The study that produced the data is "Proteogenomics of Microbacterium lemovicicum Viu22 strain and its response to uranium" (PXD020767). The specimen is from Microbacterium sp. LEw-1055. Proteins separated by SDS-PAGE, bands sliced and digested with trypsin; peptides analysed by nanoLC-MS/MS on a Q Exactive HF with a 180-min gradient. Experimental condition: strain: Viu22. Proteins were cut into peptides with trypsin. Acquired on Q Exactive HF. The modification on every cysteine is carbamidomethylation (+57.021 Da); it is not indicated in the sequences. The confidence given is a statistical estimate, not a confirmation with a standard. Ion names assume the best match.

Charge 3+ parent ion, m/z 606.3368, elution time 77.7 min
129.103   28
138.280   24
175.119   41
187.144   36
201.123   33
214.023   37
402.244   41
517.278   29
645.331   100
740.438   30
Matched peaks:
175.12: y1
402.24: y3
517.28: y4
645.33: y5
740.44: b7
Candidates, best first: {"KGQVIVDFATIQDLNR": "90%"}
PTMs: none
Elemental formula: C80H133N23O25
Calculated monoisotopic mass: 1815.9843 Da
Error: +2.3 ppm
Matched intensity: 60%
Bonds covered: 5 of 15
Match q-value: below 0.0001